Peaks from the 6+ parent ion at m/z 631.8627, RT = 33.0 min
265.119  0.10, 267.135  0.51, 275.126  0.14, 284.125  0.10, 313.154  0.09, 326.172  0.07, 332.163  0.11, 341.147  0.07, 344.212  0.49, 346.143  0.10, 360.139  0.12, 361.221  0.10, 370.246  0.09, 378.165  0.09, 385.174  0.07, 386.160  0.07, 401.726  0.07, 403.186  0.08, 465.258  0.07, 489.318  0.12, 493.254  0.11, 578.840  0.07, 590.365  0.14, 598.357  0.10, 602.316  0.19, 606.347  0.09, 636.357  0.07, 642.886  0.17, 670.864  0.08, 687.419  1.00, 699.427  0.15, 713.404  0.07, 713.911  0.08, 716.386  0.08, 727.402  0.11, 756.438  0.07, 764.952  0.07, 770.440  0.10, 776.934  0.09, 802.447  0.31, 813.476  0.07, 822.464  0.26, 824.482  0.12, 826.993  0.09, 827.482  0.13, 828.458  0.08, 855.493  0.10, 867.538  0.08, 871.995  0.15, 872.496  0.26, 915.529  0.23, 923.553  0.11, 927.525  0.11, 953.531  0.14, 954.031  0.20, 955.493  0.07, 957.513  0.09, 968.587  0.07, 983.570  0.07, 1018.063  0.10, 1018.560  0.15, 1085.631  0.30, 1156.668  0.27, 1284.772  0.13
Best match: VQQHHPEVKKEIVTISKIDDKVGGRLKEIITTF - good, 90%
Modifications: none
Monoisotopic mass: 3785.1203 Da
Intensity explained: 13%
Cleavages seen: 8 of 32
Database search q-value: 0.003
From protein: ATP synthase subunit alpha (atpA, A0A0K2G725)
Residues: 464-496
Precursor neutral mass: 3785.133 Da
Peaks accounted for:
y2 +TF	267.135
b4	493.254
b8	955.493
b10(2+) +KK	606.347
b11(2+) +E	670.864
b12(2+) +I	727.402
b13(2+) +V	776.934
b16(2+) +TIS	927.525
a4	465.258

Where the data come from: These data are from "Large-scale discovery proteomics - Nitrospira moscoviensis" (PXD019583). The sample under study is from Nitrospira moscoviensis. Conditions of this sample: strain: M-1; genome: NZ_CP011801.1; material: cells; medium: NOB mineral salts medium with nitrite; setting: membrane bioreactor, steady state; extract: membrane protein fraction (DDM solubilised). For digestion, chymotrypsin was used. Acquisition instrument: Q Exactive.